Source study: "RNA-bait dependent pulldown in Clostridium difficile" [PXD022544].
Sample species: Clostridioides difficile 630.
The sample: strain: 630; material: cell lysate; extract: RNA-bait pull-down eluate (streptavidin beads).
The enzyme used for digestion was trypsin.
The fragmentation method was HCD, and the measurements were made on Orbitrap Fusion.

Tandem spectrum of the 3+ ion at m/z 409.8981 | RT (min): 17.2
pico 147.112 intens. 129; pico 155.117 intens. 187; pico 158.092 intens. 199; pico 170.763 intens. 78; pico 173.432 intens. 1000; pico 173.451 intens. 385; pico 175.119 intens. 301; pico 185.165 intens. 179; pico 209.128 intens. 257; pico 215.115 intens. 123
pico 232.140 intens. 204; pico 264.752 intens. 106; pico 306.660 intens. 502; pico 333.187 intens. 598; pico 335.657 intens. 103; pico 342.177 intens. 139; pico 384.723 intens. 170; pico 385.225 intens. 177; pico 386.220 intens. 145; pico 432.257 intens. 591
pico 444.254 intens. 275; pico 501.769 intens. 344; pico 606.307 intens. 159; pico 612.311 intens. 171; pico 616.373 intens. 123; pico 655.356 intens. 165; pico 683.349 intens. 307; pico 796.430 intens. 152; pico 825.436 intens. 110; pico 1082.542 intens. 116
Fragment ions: 175.119 y1, 232.140 y2, 333.187 y3, 432.257 y4, 616.373 y6, 444.254 y8++, 501.769 y9++, 612.311 b5, 306.660 b5++, 683.349 b6, 342.177 b6++, 796.430 b7, 158.092 y1-NH3, 215.115 y2-NH3, 209.128 b2-NH3, 655.356 a6
Putative peptide: [+26.0157]-AKDRDAIVTGR
ID confidence: fairly confident, 90%
Theoretical neutral mass: 1226.6731 Da; Precursor mass error: -0.5 ppm; Share of listed intensity explained: 59%; Backbone bonds with an ion: 8 of 10; Source protein: Probable nitronate monooxygenase (fabK, Q18B39); Position in protein: 212-222; Residues the ladder does not order: A1-K2, R4-D5